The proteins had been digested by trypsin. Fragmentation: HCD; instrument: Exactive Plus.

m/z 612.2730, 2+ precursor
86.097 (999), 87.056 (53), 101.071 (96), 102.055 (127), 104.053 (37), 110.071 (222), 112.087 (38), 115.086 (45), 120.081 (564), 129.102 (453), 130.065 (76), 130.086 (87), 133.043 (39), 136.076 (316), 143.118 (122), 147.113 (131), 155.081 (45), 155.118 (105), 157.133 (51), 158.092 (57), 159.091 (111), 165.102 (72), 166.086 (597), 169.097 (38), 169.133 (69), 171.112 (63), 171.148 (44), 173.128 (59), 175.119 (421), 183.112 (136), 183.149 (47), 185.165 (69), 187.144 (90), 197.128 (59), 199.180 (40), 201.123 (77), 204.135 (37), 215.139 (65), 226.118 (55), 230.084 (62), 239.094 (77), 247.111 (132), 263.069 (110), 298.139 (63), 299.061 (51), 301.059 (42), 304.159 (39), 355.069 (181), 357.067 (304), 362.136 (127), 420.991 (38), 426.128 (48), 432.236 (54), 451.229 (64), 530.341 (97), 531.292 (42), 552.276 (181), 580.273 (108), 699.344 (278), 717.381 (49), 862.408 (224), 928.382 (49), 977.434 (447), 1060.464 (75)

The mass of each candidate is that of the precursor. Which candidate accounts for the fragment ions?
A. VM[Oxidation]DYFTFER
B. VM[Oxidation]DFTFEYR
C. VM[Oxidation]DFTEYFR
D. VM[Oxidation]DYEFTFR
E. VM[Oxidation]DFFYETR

VM[Oxidation]DYFTFER, option A.

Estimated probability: 0.99
Fragment annotation: 102.06 imm E, 104.05 imm M, 112.09 imm R-17, 120.08 imm F, 136.08 imm Y, 158.09 y1-17, 175.12 y1, 183.11 b2-64, 247.11 b2, 298.14 b3-64, 304.16 y2, 362.14 b3, 451.23 y3, 552.28 y4, 580.27 prec-64^2, 699.34 y5, 862.41 y6, 977.43 y7, 1060.46 y8-64